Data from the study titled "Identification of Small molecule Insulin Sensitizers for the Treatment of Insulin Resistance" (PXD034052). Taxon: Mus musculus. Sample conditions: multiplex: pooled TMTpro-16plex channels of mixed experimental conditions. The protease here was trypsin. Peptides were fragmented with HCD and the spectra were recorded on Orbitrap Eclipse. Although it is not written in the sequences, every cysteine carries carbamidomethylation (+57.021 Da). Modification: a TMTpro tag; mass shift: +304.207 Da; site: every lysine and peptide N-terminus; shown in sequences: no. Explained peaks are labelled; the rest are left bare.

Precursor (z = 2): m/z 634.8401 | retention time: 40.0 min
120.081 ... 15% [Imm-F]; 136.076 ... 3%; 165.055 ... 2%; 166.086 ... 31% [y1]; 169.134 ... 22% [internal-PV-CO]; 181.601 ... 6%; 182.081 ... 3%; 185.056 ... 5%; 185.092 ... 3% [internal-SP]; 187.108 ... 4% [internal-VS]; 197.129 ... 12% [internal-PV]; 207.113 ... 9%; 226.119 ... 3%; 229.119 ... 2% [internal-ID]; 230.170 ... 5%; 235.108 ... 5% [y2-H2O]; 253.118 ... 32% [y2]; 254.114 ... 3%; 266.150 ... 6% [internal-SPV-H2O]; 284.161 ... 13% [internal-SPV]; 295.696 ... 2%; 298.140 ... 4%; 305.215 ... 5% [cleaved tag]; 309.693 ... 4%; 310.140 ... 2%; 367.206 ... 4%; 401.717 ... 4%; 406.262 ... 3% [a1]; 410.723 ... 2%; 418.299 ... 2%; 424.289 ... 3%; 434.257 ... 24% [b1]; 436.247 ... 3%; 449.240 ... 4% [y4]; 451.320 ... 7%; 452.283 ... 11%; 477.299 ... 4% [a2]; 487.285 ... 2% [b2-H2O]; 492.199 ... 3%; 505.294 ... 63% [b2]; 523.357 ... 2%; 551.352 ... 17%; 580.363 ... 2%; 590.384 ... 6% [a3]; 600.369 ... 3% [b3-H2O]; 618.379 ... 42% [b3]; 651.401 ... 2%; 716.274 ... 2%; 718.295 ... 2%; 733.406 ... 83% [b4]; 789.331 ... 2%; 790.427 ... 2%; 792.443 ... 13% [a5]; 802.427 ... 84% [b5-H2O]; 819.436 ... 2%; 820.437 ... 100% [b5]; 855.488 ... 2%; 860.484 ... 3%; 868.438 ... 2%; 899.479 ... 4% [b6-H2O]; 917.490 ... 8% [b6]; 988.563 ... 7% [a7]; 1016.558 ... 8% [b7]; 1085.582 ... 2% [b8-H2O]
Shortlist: {"EAIDSPVSF": 0.99}
Modifications: only the fixed ones | Chemical formula: C51[13C]7H90N10[15N]2O19 | Calculated monoisotopic mass: 1267.6621 Da | Precursor error: +2.8 ppm | Share of listed intensity explained: 82% | Cleavages seen: 8 of 8 | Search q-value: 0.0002 | Observed mass: 1267.666 Da